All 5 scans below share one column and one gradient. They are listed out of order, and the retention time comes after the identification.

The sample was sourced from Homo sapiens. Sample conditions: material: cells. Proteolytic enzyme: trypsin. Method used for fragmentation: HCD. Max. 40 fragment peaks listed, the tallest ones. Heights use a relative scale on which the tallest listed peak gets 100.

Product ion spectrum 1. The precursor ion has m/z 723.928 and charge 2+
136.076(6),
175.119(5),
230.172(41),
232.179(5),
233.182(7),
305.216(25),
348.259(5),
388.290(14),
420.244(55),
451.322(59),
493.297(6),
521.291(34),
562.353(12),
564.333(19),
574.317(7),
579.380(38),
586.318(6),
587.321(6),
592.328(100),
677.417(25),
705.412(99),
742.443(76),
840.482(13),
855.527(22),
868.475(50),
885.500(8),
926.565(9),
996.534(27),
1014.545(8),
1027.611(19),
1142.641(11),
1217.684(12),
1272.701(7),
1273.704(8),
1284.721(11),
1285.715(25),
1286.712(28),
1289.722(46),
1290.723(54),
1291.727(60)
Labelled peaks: 136.08 -> Y immonium, 305.22 -> intact tag, 420.24 -> b1, 451.32 -> y1, 493.30 -> a2, 521.29 -> b2, 562.35 -> y2-NH3, 564.33 -> a3, 574.32 -> b3-H2O, 579.38 -> y2, 592.33 -> b3, 677.42 -> a4, 705.41 -> b4, 742.44 -> y3, 840.48 -> a5, 855.53 -> y4, 868.48 -> b5, 926.57 -> y5, 996.53 -> b6, 1027.61 -> y6
Plausible peptides:
* [TMTpro]-DTAIYQK[TMTpro] 0.99
RT: 25.9 min

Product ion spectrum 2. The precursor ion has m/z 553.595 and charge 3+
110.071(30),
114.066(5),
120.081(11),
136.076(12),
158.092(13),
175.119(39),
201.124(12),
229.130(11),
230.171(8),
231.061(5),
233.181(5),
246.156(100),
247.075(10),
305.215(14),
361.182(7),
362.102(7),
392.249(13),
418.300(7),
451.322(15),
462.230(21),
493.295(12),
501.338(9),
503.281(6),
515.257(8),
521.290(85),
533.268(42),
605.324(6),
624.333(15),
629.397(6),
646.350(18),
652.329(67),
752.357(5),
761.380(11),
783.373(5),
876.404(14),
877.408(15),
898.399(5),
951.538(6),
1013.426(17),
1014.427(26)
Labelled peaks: 158.09 -> y1-NH3, 175.12 -> y1, 229.13 -> y2-NH3, 231.06 -> internal DD, 246.16 -> y2, 247.08 -> internal MD, 305.22 -> intact tag, 361.18 -> y3, 362.10 -> internal MDD, 392.25 -> b1, 462.23 -> y4, 493.30 -> a2, 503.28 -> b2-H2O, 515.26 -> y5-H2O, 521.29 -> b2, 533.27 -> y5, 624.33 -> a3, 646.35 -> y6, 652.33 -> b3, 761.38 -> y7, 783.37 -> b4, 876.40 -> y8, 877.41 -> y8 iso1, 898.40 -> b5, 1013.43 -> b6
Plausible peptides:
* [TMTpro]-SEMMDDLATDAR 0.99
RT: 42.0 min

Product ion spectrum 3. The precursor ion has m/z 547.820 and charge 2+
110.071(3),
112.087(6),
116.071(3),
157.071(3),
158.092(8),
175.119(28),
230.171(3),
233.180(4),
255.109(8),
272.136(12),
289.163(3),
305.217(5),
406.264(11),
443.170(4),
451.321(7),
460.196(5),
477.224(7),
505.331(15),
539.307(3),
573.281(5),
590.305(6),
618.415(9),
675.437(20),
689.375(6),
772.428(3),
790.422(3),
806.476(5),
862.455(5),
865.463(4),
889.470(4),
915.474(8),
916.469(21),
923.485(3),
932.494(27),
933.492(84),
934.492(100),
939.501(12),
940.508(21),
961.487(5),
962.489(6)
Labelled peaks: 112.09 -> R-NH3 immonium, 158.09 -> y1-NH3, 175.12 -> y1, 272.14 -> y2-NH3, 289.16 -> y2, 305.22 -> intact tag, 406.26 -> b1, 460.20 -> y4-NH3, 477.22 -> y4, 505.33 -> b2, 539.31 -> precursor-NH3²⁺, 573.28 -> y5-NH3, 590.31 -> y5, 618.42 -> b3, 675.44 -> b4, 689.38 -> y6, 806.48 -> b5
Plausible peptides:
* [TMTpro]-TVIGMNR 0.99
RT: 22.2 min

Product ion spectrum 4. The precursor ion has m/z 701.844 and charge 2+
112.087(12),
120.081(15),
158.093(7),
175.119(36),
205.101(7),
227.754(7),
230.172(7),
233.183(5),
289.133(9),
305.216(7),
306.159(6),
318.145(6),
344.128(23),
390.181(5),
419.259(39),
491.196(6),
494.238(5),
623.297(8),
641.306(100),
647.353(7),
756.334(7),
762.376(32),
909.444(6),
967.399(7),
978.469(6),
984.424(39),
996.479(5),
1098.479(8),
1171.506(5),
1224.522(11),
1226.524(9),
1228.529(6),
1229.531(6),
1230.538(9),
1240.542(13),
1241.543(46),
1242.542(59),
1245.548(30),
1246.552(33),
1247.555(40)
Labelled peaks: 112.09 -> R-NH3 immonium, 120.08 -> F immonium, 158.09 -> y1-NH3, 175.12 -> y1, 289.13 -> y2-NH3, 305.22 -> intact tag, 306.16 -> y2, 344.13 -> internal PMD, 390.18 -> y3-NH3, 419.26 -> b1, 491.20 -> internal PMDF, 494.24 -> y4, 623.30 -> y5-H2O, 641.31 -> y5, 647.35 -> b3, 756.33 -> y6, 762.38 -> b4, 909.44 -> b5, 967.40 -> y8-NH3, 978.47 -> b6-H2O, 984.42 -> y8, 996.48 -> b6
Plausible peptides:
* [TMTpro]-NPMDFSTMR 0.99
RT: 42.9 min

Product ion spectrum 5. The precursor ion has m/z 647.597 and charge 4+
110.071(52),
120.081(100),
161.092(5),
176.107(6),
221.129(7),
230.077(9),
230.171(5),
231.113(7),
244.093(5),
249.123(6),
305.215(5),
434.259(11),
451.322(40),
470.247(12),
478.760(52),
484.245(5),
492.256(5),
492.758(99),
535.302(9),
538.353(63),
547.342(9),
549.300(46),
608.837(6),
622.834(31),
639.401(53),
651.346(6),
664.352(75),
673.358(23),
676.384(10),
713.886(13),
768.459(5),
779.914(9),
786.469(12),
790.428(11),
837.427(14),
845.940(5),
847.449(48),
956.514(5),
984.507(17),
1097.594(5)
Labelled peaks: 110.07 -> H immonium, 120.08 -> F immonium, 221.13 -> internal FT-CO, 230.08 -> internal ND, 231.11 -> internal FT-H2O, 244.09 -> internal EN, 249.12 -> internal FT, 305.22 -> intact tag, 434.26 -> b1, 451.32 -> y1, 484.25 -> b6-NH3²⁺, 492.76 -> b6²⁺, 538.35 -> y2, 547.34 -> b2, 549.30 -> b7²⁺, 622.83 -> b8²⁺, 639.40 -> y3, 664.35 -> b9-H2O²⁺, 673.36 -> b9²⁺, 676.38 -> b3, 713.89 -> b10-H2O²⁺, 768.46 -> y4-H2O, 779.91 -> b11²⁺, 786.47 -> y4, 790.43 -> b4, 837.43 -> b12²⁺, 847.45 -> b5, 956.51 -> a6, 984.51 -> b6, 1097.59 -> b7
Plausible peptides:
* [TMTpro]-EIENGHIFTVNDQFTSK[TMTpro] 0.99
RT: 58.7 min